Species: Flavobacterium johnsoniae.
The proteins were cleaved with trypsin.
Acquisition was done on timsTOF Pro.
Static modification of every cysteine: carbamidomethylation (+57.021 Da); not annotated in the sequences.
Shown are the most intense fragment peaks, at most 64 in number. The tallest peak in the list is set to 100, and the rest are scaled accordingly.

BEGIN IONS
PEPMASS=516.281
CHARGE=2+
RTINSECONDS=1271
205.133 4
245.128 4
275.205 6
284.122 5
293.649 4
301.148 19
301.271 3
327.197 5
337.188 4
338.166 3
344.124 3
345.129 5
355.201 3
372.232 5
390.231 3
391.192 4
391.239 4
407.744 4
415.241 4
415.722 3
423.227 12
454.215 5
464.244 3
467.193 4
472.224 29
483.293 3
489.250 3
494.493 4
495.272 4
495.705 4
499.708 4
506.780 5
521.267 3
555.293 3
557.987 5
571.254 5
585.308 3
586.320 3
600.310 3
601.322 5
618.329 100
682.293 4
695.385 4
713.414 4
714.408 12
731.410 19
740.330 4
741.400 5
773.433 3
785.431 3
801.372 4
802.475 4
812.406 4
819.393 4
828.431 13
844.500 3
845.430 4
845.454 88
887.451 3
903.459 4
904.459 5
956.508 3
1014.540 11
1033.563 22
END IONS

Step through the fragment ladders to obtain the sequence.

The precursor's neutral mass is 1030.547 Da, given m/z 516.281 and charge 2+.

For the y series, read from the C-terminus and start from water plus a proton (19.018):
y2 275.205: +256.187 = maybe K + K
y3 390.231: +115.026 = D
y4 521.267: +131.036 = M
y5 618.329: +97.062 = P
y6 731.410: +113.081 = L/I
y7 845.454: +114.044 = N
From the final y ion to the full peptide (MH+): 186.10 = perhaps S + V (order unknown)

Sequence with mass gaps: <gap 186.10>NLPMD<gap 256.187>. L is written for L/I.

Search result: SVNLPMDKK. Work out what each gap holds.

186.10 Da is SV, whose residues add up to 186.100.
256.187 Da is KK, whose residues add up to 256.190.
The peptide's calculated mass is 1030.548 Da.

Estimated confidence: 0.99
Interpreted peaks: 618.329 -> y5, 845.454 -> y7, 731.410 -> y6, 301.148 -> b3, 828.431 -> y7-NH3, 423.227 -> y7++, 275.205 -> y2, 327.197 -> int. VNL, 284.122 -> b3-NH3, 740.330 -> b7-NH3, 521.267 -> y4, 344.124 -> int. PMD, 390.231 -> y3, 464.244 -> y8-NH3++, 600.310 -> y5-H2O